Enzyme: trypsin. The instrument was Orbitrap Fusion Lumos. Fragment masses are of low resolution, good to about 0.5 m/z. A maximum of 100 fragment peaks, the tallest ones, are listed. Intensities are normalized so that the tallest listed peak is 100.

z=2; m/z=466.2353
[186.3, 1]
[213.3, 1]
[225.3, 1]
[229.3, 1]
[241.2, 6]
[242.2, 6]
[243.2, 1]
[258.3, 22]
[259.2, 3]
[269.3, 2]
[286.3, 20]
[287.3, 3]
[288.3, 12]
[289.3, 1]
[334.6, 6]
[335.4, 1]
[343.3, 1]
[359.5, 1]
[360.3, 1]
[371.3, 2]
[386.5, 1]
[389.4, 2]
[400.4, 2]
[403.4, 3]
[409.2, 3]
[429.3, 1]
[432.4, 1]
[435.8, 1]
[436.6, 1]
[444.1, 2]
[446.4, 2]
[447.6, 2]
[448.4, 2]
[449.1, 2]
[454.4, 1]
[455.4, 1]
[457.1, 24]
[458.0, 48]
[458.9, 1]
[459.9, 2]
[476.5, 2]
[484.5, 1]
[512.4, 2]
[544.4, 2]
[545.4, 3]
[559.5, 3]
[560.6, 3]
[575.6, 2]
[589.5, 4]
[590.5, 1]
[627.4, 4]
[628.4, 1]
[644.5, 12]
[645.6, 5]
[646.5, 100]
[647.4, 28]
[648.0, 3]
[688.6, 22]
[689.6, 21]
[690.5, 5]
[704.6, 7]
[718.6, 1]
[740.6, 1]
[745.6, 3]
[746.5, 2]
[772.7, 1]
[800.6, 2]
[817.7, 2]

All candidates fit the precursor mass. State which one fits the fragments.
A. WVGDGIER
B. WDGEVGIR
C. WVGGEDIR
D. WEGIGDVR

Selected: C, WVGGEDIR.

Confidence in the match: confident, 99%
Ions assigned: 646.5 y6, 647.4 y6 M+1, 457.1 precursor-H2O(2+), 258.3 a2, 286.3 b2, 288.3 y2, 644.5 b6, 645.6 b6 M+1, 589.5 y5, 627.4 b6-NH3, 745.6 y7, 403.4 y3, 746.5 y7 M+1, 590.5 y5 M+1